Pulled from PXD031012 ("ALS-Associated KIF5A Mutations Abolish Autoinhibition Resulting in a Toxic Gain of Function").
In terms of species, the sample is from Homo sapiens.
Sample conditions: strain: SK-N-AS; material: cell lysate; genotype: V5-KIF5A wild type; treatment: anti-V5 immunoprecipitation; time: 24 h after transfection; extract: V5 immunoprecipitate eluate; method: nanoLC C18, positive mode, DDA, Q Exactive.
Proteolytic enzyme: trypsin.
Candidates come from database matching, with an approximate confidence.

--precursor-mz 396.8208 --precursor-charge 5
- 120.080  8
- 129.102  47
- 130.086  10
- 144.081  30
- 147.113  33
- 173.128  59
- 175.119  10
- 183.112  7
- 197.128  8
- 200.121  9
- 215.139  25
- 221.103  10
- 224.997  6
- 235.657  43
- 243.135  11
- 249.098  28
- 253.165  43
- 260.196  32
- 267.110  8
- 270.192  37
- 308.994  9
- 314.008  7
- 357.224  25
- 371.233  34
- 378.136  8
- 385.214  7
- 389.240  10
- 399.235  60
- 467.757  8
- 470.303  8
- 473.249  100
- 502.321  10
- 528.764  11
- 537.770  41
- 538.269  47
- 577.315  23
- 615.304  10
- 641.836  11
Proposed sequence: LREVSLEHEEQKLELK
Est. probability: 0.99
Modifications: none
Formula: C86H146N24O29
Matched intensity: 37%
Cleavages seen: 8 of 15
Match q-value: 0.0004
Protein's organism: Homo sapiens
Neutral mass: 1979.068 Da
Fragment matches:
147.113 → y1
260.196 → y2
389.240 → y3
502.321 → y4
577.315 → y9²⁺
385.214 → y9³⁺
641.836 → y10²⁺
270.192 → b2
399.235 → b3
200.121 → b3²⁺
129.102 → y1-H2O
130.086 → y1-NH3
253.165 → b2-NH3